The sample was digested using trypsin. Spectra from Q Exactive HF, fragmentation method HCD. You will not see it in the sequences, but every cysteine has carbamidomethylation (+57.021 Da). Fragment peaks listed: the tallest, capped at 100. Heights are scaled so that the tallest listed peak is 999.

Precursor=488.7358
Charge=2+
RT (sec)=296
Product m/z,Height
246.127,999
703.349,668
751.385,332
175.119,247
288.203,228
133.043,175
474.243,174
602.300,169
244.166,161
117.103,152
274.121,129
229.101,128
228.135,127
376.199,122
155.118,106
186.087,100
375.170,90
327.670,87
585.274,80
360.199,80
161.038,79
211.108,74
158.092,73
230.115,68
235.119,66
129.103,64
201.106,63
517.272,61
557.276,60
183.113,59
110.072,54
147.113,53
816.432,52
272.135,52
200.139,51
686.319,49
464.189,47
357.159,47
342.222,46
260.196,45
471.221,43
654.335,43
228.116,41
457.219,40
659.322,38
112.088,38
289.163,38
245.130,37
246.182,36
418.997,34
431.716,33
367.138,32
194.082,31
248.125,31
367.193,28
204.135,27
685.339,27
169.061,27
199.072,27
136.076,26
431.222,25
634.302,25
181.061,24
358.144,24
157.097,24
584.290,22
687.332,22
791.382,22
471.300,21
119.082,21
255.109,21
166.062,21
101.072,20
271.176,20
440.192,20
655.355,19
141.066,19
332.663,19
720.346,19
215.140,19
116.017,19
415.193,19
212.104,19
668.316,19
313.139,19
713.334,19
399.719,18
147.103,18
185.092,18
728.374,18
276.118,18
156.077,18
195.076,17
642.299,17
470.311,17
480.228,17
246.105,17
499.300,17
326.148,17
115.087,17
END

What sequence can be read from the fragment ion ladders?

Precursor neutral mass is 975.457 Da (m/z 488.7358, charge state 2+).

y series read C-terminus first; origin at water plus a proton (19.018):
y1 175.119: +156.101 = R
y2 289.163: +114.044 = N
y3 360.199: +71.036 = A
y4 474.243: +114.044 = N
y5 602.300: +128.057 = Q
y6 703.349: +101.049 = T
y7 816.432: +113.083 = L/I
Interval from the last y ion to the full peptide (MH+): 160.03 = C(+57.02)

Reading the b ions from the N-terminus, with a proton (1.007) as the start:
b2 274.121: +273.114 = possibly C(+57.02) + L/I, or S + W
b3 375.170: +101.049 = T

So the match is CLTQNANR, and its mass works out to 975.456 Da. These steps cannot tell L from I.

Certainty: secure
Explained peaks:
immonium Q 101.072
immonium R-NH3 112.088
a1 133.043
y1-NH3 158.092
y1 175.119
internal NA 186.087
internal TQ-H2O 212.104
internal LT 215.140
internal TQ 230.115
a2 246.127
y2-NH3 272.135
b2 274.121
y2 289.163
b3-H2O 357.159
y3 360.199
b3 375.170
y7-H2O++ 399.719
internal TQNA 415.193
y4-NH3 457.219
y4 474.243
y5-NH3 585.274
y5 602.300
y6-H2O 685.339
y6-NH3 686.319
y6 703.349
y7 816.432